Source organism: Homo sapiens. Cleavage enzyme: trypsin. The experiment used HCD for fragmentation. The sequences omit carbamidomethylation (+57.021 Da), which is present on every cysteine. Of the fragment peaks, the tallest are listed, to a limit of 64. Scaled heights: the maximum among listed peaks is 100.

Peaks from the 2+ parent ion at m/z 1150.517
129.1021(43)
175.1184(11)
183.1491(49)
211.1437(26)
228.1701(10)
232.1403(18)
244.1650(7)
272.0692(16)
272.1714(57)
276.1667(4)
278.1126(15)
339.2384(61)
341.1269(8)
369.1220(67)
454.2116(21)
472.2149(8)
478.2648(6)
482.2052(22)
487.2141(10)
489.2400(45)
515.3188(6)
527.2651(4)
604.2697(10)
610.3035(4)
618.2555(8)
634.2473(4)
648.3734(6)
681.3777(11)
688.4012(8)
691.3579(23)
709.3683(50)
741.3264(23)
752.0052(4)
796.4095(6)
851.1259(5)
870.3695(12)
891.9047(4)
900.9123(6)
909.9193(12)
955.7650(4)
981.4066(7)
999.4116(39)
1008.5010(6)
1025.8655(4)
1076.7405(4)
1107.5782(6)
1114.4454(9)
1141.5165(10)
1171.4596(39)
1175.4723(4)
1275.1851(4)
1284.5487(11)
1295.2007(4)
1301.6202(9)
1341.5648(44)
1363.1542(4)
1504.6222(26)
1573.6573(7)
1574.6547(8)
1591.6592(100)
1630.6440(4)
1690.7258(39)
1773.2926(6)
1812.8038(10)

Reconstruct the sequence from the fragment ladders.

Given a precursor m/z of 1150.517 and a charge of 2+, the neutral mass equals 2299.019 Da.

Beginning at water plus a proton (19.018), read the y ions from the C-terminus:
y1 175.1184: +156.1006 = R
y2 232.1403: +57.0219 = G
y4 489.2400: +257.0997 = a gap that fits A + W, or C(+57.02) + P, or E + Q (order open)
y5 604.2697: +115.0297 = D
y6 741.3264: +137.0567 = H
y7 870.3695: +129.0431 = E
y8 999.4116: +129.0421 = E
y9 1114.4454: +115.0338 = D
y10 1171.4596: +57.0142 = G
y11 1284.5487: +113.0891 = L/I
y12 1341.5648: +57.0161 = G
y13 1504.6222: +163.0574 = Y
y14 1591.6592: +87.0370 = S
y15 1690.7258: +99.0666 = V
Gap from the last y ion to MH+: 609.30 = a gap, left open

b series, read from the N-terminus, beginning at a proton (1.007):
b(n) 272.0692: +271.0619 = a gap, left open
b(n) 369.1220: +97.0528 = P
b(n) 482.2052: +113.0832 = L/I
b(n) 610.3035: +128.0983 = K
b(n) 709.3683: +99.0648 = V
b(n) 796.4095: +87.0412 = S
b(n) 1301.6202: +505.2107 = a gap, left open

Result: <gap 271.0619>PLKVSYGLGDEEHD<gap 257.0997>GR, incomplete where a mass is shown. Mass does not tell L from I, so L stands for either.

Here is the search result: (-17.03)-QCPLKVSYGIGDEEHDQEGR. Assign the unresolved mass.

(-17.03)-QC(+57.02) accounts for the 271.0619 gap (calc. 271.063).
QE accounts for the 257.0997 gap (calc. 257.101).
Whole peptide: calculated 2299.018 Da, measured 2299.019.

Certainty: 99%
Explained peaks: 175.1184 (y1) | 232.1403 (y2) | 489.2400 (y4) | 604.2697 (y5) | 741.3264 (y6) | 870.3695 (y7) | 999.4116 (y8) | 1114.4454 (y9) | 1171.4596 (y10) | 1284.5487 (y11) | 1341.5648 (y12) | 1504.6222 (y13) | 1591.6592 (y14) | 1690.7258 (y15) | 909.9193 (y16^2+) | 272.0692 (b2) | 369.1220 (b3) | 482.2052 (b4) | 610.3035 (b5) | 709.3683 (b6) | 796.4095 (b7) | 1301.6202 (b12) | 472.2149 (y4-NH3) | 981.4066 (y8-H2O) | 1573.6573 (y14-H2O) | 900.9123 (y16-H2O^2+) | 691.3579 (b6-H2O) | 341.1269 (a3) | 454.2116 (a4) | 681.3777 (a6) | 1141.5165 (precursor-H2O^2+) | 183.1491 (internal PL-CO) | 211.1437 (internal PL) | 228.1701 (internal KV) | 339.2384 (internal PLK) | 478.2648 (internal KVSY) | 688.4012 (internal PLKVSY) | 1574.6547 (y14-H2O 13C)